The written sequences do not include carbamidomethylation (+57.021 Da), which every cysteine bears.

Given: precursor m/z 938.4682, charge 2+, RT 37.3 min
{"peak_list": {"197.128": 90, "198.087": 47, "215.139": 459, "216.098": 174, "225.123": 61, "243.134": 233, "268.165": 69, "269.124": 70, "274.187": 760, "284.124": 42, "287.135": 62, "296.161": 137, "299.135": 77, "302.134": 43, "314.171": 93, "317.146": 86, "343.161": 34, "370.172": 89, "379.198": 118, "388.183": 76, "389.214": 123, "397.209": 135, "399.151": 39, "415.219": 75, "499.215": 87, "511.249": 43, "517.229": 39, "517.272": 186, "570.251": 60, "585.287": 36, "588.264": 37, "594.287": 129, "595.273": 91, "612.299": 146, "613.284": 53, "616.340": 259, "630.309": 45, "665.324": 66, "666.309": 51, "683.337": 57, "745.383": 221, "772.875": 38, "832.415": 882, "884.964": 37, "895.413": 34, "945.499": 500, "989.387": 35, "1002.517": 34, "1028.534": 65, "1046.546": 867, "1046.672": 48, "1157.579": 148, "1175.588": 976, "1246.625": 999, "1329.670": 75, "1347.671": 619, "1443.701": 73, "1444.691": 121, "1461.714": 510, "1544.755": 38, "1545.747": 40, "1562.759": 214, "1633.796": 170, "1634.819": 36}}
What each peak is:
1246.63  y11
1175.59  y10
832.42  y7
1046.55  y9
274.19  y2
1347.67  y12
1461.71  y13
945.50  y8
215.14  a2
616.34  y5
243.13  b2
745.38  y6
1562.76  y14
517.27  y4
216.10  internal TN
1633.80  y15
1157.58  y10-H2O
612.30  b6-H2O
296.16  b3-H2O
397.21  b4-H2O
389.21  y3
1444.69  y13-NH3
314.17  b3
317.15  internal TNT
299.14  internal TNT-H2O
388.18  internal ATNT
1329.67  y12-H2O
415.22  b4
1443.70  y13-H2O
269.12  internal ATN-H2O
1028.53  y9-H2O
287.14  internal ATN
225.12  b2-H2O
683.34  b7-H2O
613.28  b6-NH3
198.09  internal TN-H2O
630.31  b6
302.13  internal TAE
511.25  b5-H2O
284.12  internal TAE-H2O
1545.75  y14-NH3
1544.76  y14-H2O
772.88  y14-H2O^2+
343.16  internal VQD
Candidate: EIATNTAETLSEVQDVR
Certainty: 0.99
Other contenders: -
Molecular formula: C77H130N22O32 | Calculated mass: 1874.9222 Da | Source protein: t-SNARE coiled-coil homology domain-containing protein (CTHT_0060980, G0SF67) | Precursor neutral mass: 1874.922 Da | Residues whose order the peaks leave open: E1-I2, V16-R17

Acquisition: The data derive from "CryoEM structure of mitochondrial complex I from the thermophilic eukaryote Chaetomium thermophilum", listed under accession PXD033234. Sample organism: Thermochaetoides thermophila. Sample conditions: material: purified mitochondrial complex I. Digest: trypsin. Instrument: Orbitrap Fusion Lumos; fragmentation: HCD.